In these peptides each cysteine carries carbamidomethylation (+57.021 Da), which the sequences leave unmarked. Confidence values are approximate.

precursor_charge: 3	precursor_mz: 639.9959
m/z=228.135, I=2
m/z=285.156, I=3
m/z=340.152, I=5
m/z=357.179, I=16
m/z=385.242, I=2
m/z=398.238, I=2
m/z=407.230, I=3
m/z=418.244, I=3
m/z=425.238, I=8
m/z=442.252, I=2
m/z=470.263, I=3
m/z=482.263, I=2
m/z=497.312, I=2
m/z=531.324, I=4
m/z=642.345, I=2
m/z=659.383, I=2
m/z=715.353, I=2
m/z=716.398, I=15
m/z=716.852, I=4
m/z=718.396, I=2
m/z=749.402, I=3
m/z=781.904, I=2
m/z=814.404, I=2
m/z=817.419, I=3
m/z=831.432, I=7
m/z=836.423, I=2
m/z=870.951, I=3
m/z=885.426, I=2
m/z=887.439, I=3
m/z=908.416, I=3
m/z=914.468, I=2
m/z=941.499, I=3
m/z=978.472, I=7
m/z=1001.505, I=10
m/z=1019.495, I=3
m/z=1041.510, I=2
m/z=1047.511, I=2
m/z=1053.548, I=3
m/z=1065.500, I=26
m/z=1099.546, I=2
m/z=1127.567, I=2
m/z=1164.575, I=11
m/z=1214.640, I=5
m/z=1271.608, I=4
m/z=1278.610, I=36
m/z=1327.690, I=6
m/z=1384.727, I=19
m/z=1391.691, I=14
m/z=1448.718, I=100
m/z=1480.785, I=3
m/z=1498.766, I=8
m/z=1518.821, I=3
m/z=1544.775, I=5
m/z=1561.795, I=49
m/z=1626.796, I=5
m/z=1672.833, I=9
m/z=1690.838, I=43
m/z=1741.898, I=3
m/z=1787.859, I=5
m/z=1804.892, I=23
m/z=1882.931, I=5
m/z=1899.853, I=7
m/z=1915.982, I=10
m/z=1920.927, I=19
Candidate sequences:
  LNEIGLNVSM[+15.9949]DGQLKDR [0.99]
Molecular formula: C79H136N24O29S; Precursor error: +1.7 ppm; Matched intensity: 76%
Fragment annotation: 228.14 = b2+; 285.16 = internal-GLN; 340.15 = b3-NH3+; 357.18 = b3+; 398.24 = internal-IGLN; 418.24 = y3+; 470.26 = b4+; 531.32 = y4+; 642.35 = y5-NH3+; 659.38 = y5+; 716.40 = y6+; 814.40 = y7-NH3+; 831.43 = y7+; 914.47 = y8-CH4SO+; 978.47 = y8+; 1001.51 = y9-CH4SO+; 1065.50 = y9+; 1164.58 = y10+; 1278.61 = y11+; 1327.69 = y12-CH4SO+; 1384.73 = y13-CH4SO+; 1391.69 = y12+; 1448.72 = y13+; 1544.78 = y14-NH3+; 1561.80 = y14+; 1672.83 = y15-H2O+; 1690.84 = y15+; 1787.86 = y16-NH3+; 1804.89 = y16+

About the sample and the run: Species sampled: Mus musculus. Sample conditions: extract: BONCAT-labelled protein enrichment (DBCO beads). Protease for the digest: trypsin. For these measurements the instrument was timsTOF Pro.